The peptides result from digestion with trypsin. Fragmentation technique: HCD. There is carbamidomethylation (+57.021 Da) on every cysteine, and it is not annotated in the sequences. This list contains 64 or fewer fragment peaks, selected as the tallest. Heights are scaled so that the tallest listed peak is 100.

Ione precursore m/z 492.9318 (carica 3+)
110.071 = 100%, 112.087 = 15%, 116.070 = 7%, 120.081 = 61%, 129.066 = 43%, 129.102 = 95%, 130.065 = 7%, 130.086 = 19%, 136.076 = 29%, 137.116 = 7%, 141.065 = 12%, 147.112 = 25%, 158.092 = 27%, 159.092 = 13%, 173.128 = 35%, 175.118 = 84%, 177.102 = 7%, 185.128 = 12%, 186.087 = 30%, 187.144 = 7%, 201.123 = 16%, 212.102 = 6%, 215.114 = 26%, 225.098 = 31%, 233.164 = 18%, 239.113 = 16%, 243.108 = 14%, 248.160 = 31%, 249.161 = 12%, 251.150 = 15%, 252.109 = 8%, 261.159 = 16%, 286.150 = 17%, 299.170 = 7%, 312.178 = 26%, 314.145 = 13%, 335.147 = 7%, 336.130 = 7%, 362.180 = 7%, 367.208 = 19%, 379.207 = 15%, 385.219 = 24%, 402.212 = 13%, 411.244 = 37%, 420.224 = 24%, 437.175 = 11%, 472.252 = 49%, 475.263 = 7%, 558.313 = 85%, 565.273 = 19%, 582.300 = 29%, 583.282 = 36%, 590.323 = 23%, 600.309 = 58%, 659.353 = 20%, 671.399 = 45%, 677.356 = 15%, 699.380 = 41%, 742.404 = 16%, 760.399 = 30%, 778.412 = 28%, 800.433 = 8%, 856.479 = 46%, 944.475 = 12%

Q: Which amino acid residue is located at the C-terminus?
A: Lysine [K].

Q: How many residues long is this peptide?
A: A total of 14 residues.

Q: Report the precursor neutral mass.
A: It is 1475.774 Da, since (m/z − 1.00728) × 3 gives that value.

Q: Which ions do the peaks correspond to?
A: 147.11: y1 +K; 248.16: y2 +T; 385.22: y3 +H; 472.25: y4 +S; 600.31: y5 +Q; 699.38: y6 +V; 800.43: y7 +T; 944.48: y9 +GS; 420.22: b4; 590.32: b6 +LG; 677.36: b7 +S; 778.41: b8 +T; 129.10: y1-H2O; 130.09: y1-NH3; 116.07: y2-NH3^2+; 367.21: y3-H2O; 582.30: y5-H2O; 583.28: y5-NH3; 158.09: b3-H2O^2+; 402.21: b4-H2O; 659.35: b7-H2O; 760.40: b8-H2O; 173.13: internal SL-CO; 201.12: internal SL; 225.10: internal SH; 239.11: internal HT; 110.07: Imm-H; 120.08: Imm-F

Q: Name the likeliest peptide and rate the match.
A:
1. KGFSLGSTVQSHTK [99%]

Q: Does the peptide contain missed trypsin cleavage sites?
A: n = 1; after K1.

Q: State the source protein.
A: Guanylate-binding protein 1 (GBP1, P32455), residues 63 to 76.

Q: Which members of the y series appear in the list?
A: y1, y2, y3, y4, y5, y6, y7 and y9.

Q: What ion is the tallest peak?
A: At m/z 110.071 the ion is Imm-H, which denotes the immonium ion of histidine.